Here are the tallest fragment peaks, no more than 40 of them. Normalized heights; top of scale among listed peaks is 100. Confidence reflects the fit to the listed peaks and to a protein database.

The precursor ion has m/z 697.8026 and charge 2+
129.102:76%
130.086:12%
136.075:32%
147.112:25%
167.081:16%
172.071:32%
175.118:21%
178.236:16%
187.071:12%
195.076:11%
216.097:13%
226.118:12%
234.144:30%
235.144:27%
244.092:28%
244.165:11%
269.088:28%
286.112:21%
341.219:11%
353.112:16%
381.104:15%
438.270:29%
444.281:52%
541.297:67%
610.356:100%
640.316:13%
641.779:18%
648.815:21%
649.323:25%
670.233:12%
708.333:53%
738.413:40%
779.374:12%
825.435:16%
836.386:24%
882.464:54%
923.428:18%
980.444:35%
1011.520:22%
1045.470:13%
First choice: GNNEGSGAPS[Phospho]PLSK [confident, 99%]
Error: +2.3 ppm
Backbone bonds with an ion: 10 of 13
Measured neutral mass: 1393.591 Da
Peptide ends: one end was not made by the enzyme
Order taken from the database: G1-N2, P9-S10, P11-L12
Peaks accounted for: 129.102 = y1-H2O, 130.086 = y1-NH3, 147.112 = y1, 172.071 = b2, 187.071 = internal EG, 216.097 = internal SGA, 226.118 = internal GAP, 234.144 = y2, 244.092 = internal NE, 269.088 = b3-NH3, 286.112 = b3, 444.281 = y4, 610.356 = y6-H3PO4, 648.815 = p-H3PO4^2+, 670.233 = b8-NH3, 708.333 = y6, 738.413 = y8-H3PO4, 779.374 = y7, 825.435 = y9-H3PO4, 836.386 = y8, 882.464 = y10-H3PO4, 923.428 = y9, 980.444 = y10, 1011.520 = y11-H3PO4

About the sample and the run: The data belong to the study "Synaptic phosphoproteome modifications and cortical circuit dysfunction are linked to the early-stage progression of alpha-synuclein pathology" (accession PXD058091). In terms of species, the sample is from Mus musculus. Proteolytic enzyme: trypsin. For these measurements the instrument was Orbitrap Fusion Lumos and fragmentation was done by HCD.